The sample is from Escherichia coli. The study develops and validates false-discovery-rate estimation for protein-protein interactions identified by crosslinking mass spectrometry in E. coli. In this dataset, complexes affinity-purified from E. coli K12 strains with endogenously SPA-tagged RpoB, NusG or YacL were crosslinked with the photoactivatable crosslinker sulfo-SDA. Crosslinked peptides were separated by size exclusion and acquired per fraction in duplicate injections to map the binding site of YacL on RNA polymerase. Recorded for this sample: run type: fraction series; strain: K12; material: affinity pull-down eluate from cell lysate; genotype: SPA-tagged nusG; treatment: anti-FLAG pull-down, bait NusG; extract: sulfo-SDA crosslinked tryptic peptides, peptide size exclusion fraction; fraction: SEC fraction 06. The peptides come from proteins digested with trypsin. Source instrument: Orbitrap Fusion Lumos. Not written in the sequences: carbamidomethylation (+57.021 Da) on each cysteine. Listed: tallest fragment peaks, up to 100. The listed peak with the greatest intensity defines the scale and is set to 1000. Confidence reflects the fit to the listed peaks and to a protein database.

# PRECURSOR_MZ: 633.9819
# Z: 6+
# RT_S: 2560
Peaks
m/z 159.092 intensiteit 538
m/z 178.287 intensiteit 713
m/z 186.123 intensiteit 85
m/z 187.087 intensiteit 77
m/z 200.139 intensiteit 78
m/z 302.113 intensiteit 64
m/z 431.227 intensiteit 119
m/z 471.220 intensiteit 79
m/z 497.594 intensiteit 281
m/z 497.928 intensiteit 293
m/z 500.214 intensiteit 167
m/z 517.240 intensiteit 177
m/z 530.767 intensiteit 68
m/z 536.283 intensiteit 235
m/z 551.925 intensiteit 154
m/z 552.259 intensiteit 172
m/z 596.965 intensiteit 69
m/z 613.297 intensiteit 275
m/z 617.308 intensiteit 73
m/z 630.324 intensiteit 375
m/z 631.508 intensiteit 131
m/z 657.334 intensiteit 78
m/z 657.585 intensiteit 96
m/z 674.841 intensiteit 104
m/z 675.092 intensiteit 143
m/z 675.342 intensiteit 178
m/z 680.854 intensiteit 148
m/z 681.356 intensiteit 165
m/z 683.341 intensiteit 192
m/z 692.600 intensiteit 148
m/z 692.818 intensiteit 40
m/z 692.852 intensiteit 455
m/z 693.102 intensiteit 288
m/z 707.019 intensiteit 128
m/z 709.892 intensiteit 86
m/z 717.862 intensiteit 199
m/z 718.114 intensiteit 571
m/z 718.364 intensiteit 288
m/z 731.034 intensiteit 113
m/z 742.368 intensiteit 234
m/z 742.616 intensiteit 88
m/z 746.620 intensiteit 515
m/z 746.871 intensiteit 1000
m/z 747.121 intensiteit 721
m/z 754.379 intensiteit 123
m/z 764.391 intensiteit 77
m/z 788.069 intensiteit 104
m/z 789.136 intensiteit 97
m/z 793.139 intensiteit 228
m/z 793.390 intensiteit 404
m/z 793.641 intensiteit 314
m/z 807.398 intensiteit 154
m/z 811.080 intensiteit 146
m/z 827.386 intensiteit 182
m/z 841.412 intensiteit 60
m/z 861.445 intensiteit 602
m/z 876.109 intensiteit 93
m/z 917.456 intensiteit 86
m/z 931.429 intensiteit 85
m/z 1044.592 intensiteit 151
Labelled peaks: y7+ (861.445) | immonium W (159.092) | b6+ (630.324) | b6-NH3+ (613.297) | y4+ (536.283) | y18+++ (683.341) | b5+ (517.240) | b5-NH3+ (500.214) | y11++ isotope (681.356) | y11++ (680.854) | y23+++ (811.080) | y19+++ (707.019) | y21+++ (754.379) | y7++ (431.227) | b8+ (931.429) | b2-H2O+ (187.087) | y6+ (764.391)
Candidate: FGPTNIWDTAAGHAVAAAAGAHVHDWQGKPLDYTPR
Chance of being right: 90%
Alternatives: none close
Chemical formula: C172H248N50O49 | Precursor error: +0.7 ppm | Share of listed intensity explained: 28% | Bond coverage: 11 of 35 | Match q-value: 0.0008 | Taxon: Escherichia coli | Measured neutral mass: 3797.848 Da | Residues whose order the peaks leave open: F1-N5, W7-D8, T9-H13, A14-V15, A19-D25, W26-K29, L31-D32, Y33-R36